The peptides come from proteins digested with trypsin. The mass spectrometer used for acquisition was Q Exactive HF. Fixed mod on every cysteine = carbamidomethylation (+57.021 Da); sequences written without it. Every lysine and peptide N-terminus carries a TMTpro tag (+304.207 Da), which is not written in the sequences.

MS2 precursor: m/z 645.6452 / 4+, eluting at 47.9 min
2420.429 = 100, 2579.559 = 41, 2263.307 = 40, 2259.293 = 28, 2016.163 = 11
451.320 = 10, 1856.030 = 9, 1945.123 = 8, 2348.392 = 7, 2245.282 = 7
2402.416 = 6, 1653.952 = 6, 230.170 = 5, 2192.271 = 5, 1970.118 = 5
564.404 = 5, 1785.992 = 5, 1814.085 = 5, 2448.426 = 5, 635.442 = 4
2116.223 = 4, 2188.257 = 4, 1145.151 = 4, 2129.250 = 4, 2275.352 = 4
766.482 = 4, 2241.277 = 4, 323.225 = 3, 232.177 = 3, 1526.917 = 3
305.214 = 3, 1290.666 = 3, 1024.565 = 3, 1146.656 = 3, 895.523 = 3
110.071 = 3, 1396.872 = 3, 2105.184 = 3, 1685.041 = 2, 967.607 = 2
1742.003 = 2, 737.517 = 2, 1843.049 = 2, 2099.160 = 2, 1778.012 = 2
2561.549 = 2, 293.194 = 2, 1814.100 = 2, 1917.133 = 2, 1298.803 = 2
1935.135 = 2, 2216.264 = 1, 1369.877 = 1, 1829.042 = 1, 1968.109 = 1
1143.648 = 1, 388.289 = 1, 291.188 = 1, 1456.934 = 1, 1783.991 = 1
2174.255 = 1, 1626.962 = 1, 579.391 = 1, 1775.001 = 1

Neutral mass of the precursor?
The calculation (m/z − 1.00728) × 4 returns 2578.552 Da.

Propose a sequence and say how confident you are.
1. KTEGKVEEMAIK: 0.99

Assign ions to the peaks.
305.214  tag ion
451.320  y1
564.404  y2
635.442  y3
737.517  b1
766.482  y4
895.523  y5
967.607  b3
1024.565  y6
1456.934  b5
1685.041  b7
1742.003  y10
1814.085  b8
1843.049  y11
1917.133  a9
1945.123  b9
2016.163  b10
2129.250  b11
2579.559  precursor

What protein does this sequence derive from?
Neurofilament medium polypeptide (Nefm, P12839), residues 580 to 591.